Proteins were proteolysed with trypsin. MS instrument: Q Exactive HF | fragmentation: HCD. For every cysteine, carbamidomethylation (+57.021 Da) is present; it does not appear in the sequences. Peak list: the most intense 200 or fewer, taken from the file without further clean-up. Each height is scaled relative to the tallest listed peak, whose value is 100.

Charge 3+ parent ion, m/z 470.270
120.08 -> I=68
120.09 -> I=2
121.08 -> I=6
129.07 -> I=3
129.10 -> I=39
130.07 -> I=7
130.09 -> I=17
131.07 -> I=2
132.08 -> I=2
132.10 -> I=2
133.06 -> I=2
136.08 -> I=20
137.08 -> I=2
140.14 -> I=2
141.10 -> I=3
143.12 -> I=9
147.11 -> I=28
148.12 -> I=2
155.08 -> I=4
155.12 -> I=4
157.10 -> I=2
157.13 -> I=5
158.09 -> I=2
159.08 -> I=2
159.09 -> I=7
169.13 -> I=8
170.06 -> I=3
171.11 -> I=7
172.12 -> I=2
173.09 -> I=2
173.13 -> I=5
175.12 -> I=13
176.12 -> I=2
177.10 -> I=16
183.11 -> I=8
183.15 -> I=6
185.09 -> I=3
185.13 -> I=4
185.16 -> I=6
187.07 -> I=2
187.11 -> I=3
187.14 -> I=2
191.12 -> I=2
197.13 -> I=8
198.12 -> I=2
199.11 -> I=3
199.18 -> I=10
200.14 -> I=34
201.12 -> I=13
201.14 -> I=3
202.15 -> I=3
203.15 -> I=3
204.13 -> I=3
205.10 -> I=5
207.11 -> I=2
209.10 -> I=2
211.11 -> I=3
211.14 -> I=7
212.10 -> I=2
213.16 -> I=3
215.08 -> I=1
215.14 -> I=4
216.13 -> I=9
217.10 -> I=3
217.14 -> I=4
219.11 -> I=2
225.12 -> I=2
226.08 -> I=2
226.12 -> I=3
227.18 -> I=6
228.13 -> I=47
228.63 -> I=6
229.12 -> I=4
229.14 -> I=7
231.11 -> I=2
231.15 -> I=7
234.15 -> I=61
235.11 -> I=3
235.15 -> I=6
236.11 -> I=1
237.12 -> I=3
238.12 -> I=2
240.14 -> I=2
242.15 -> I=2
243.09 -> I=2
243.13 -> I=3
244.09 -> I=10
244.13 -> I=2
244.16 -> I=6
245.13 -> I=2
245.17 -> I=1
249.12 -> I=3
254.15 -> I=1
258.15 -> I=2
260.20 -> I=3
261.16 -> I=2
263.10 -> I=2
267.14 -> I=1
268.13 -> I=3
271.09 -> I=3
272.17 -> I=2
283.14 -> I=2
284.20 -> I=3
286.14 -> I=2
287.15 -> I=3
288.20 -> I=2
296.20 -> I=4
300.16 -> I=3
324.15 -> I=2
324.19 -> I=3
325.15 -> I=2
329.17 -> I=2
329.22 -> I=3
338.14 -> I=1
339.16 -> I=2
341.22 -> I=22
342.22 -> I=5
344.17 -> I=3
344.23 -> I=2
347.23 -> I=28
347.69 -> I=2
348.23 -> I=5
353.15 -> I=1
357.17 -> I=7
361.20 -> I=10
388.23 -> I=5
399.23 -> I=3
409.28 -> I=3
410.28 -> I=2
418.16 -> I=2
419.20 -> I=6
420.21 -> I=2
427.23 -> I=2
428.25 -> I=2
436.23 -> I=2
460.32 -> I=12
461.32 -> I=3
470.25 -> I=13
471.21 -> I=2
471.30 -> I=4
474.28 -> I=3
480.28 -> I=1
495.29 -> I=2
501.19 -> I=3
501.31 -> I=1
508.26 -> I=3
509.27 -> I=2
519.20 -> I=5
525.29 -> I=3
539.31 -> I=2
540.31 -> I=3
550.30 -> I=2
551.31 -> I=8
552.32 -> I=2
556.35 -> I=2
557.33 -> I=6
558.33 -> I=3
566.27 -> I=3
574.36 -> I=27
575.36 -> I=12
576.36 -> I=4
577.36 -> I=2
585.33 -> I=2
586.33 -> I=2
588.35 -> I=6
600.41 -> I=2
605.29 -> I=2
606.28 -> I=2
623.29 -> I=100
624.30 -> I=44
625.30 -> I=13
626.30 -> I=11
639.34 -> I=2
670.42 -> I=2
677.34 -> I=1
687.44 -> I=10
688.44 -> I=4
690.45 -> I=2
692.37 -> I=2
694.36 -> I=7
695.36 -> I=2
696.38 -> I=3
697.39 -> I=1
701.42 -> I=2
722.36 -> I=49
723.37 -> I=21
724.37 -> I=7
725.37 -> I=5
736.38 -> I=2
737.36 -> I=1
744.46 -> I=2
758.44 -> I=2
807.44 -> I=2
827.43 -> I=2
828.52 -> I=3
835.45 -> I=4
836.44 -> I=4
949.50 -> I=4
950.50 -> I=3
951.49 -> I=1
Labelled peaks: 120.08 is imm F, 121.08 is imm F 13C, 129.10 is y1-H2O, 130.09 is y1-NH3, 147.11 is y1, 148.12 is y1 13C, 173.13 is int IS-CO, 177.10 is a2, 183.11 is int IS-H2O, 185.16 is int VI-CO, 199.18 is int LI-CO, 200.14 is int IN-CO, 201.12 is int IS, 201.14 is int IN-CO 13C, 205.10 is b2, 213.16 is int VI, 216.13 is y2-H2O, 227.18 is int LI, 228.13 is int IN, 229.14 is int IN 13C, 234.15 is y2, 235.11 is int FD-CO, 235.15 is y2 13C, 263.10 is int FD, 329.22 is y3-H2O, 341.22 is int INL, 342.22 is int INL 13C, 344.17 is b3-NH3, 344.23 is y6^2, 347.23 is y3, 348.23 is y3 13C, 361.20 is b3, 419.20 is int RFD, 420.21 is int RFD 13C, 428.25 is int NLIS, 460.32 is y4, 461.32 is y4 13C, 508.26 is b4, 509.27 is b4 13C, 556.35 is y5-H2O, 557.33 is y5-NH3, 558.33 is y5-NH3 13C, 566.27 is int FRFD, 574.36 is y5, 575.36 is y5 13C, 576.36 is y5 13C2, 577.36 is y5 13C3, 605.29 is b5-H2O, 623.29 is b5, 624.30 is b5 13C, 625.30 is b5 13C2, 670.42 is y6-NH3, 687.44 is y6, 688.44 is y6 13C, 694.36 is a6, 722.36 is b6, 723.37 is b6 13C, 724.37 is b6 13C2, 725.37 is b6 13C3, 835.45 is b7, 836.44 is b7 13C, 949.50 is b8, 950.50 is b8 13C
Candidates:
- GFRFDVINLISK	high
Formula: C66H105N17O17 | Calculated monoisotopic mass: 1407.7874 Da | Explained intensity: 66% | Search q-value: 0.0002 | Neutral mass: 1407.788 Da | Residues the ladder does not order: G1-F2